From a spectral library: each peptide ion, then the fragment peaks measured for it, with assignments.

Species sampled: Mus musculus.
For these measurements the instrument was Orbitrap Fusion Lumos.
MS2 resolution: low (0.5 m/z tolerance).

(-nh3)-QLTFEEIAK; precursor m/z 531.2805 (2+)
120.2,39 = immonium F;
121.0,19;
129.1,83 = y_1-H2O;
130.1,59;
136.1,40;
143.0,20;
147.1,87 = y_1;
159.0,56;
167.1,19;
173.3,18;
175.1,40;
183.1,29;
185.1,28;
187.2,45;
197.1,79 = a_2;
198.1,19;
199.2,28;
200.1,30 = y_2-H2O;
201.2,47;
203.1,21;
204.1,24;
215.1,26;
218.1,71 = y_2;
221.2,89;
224.1,24;
225.2,40 = b_2;
226.2,22;
227.2,25;
249.2,31;
258.2,21;
259.1,38;
261.1,36;
272.2,22;
277.1,35;
298.1,19;
308.2,26 = b_3-H2O;
316.2,37;
326.2,35 = b_3;
331.2,52 = y_3;
342.3,23;
344.2,18;
352.5,18;
354.1,32;
368.5,23;
372.3,26;
381.5,21;
385.2,22;
391.7,19;
406.1,33;
414.5,19;
427.2,64;
442.3,21 = y_4-H2O;
457.4,21;
460.3,53 = y_4;
475.2,18;
478.3,30;
479.3,18;
511.2,19;
513.0,28;
514.0,29;
553.3,21;
571.2,22;
589.4,100 = y_5;
736.4,46 = y_6
Assignment confidence: 0.99

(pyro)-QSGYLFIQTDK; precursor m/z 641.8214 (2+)
120.2,15 = immonium F;
129.1,17 = y_1-H2O;
130.1,15;
136.1,100 = immonium Y;
147.1,20 = y_1;
159.1,13;
169.1,10;
173.1,8;
175.1,9;
183.1,9;
185.1,11;
187.2,21;
193.1,16;
197.2,6;
199.1,13 = b_2;
200.1,9;
201.2,7;
209.2,7;
211.1,7;
212.2,10;
213.1,15;
215.2,12;
224.1,8;
226.1,9;
227.1,8;
229.2,7;
233.2,21;
234.1,6;
242.1,9;
243.1,10;
244.1,8;
245.2,6;
249.1,12;
261.1,13;
262.2,14 = y_2;
277.1,8;
282.2,8;
314.2,10;
324.2,8;
344.2,6;
345.2,7 = y_3-H2O;
363.2,21 = y_3;
377.2,11;
389.2,7;
391.2,32 = a_4;
392.2,7;
419.2,18 = b_4;
443.2,7;
456.3,7;
473.2,10 = y_4-H2O;
474.2,19 = y_4-NH3;
491.2,12 = y_4;
531.2,7;
532.2,9 = b_5;
544.2,7;
566.3,8;
574.5,11;
589.2,24;
590.3,7;
604.2,14 = y_5;
605.2,7 = y_5 iso1;
751.3,16 = y_6;
752.4,6 = y_6 iso1;
864.4,6 = y_7
Assignment confidence: 0.99